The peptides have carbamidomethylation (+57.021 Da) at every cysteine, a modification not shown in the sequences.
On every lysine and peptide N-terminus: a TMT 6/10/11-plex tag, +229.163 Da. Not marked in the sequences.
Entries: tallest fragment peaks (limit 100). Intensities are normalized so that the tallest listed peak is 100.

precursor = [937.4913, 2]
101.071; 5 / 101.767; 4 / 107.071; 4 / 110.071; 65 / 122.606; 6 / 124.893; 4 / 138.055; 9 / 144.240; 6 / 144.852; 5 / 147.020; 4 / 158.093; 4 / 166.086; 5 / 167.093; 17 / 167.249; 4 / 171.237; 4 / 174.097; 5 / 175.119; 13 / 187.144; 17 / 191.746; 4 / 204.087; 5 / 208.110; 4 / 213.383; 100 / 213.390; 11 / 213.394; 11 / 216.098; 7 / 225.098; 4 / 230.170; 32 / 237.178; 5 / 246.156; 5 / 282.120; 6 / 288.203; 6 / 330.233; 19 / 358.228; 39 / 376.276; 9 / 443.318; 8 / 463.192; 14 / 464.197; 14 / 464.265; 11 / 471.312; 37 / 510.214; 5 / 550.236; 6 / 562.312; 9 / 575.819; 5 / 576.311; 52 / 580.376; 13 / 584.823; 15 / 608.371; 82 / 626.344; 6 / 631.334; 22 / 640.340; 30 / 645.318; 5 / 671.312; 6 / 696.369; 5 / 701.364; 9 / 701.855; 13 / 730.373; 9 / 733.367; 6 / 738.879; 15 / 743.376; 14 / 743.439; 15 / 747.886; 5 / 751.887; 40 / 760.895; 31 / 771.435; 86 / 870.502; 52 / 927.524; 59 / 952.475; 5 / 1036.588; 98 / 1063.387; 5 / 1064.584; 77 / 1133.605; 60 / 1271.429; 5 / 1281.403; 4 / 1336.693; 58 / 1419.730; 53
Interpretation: QLHYVGHSQGTTIGF
Estimated confidence: high, 99%
Modified residues: only the fixed ones; Bonds covered: 11 of 14; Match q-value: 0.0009; From protein: Gastric triacylglycerol lipase (LIPF, P07098); Protein's organism: Homo sapiens; Neutral mass: 1872.968 Da; Order not fixed by the main ion series: T11-G14
Fragment matches:
a7: 1036.59
b4: 771.44
b3: 608.37
b7: 1064.58
imm. H: 110.07
b8-H2O: 1133.61
b6: 927.52
b10: 1336.69
b11-H2O: 1419.73
b5: 870.50
b8 2+: 576.31
b1: 358.23
b2: 471.31
whole tag: 230.17
b12-H2O 2+: 760.90
b9 2+: 640.34
b9-H2O 2+: 631.33
a1: 330.23
a4: 743.44
a3: 580.38
a2: 443.32
internal SQ: 216.10
internal GHS: 282.12
imm. Q: 101.07
y1: 166.09
internal HS: 225.10

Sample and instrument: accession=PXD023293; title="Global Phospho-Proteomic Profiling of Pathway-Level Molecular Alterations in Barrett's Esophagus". Species sampled: Homo sapiens. Digestion of the proteins employed trypsin. Acquired on Q Exactive HF-X. Multiply charged fragments may be listed at their singly charged m/z, since the data were charge-deconvoluted.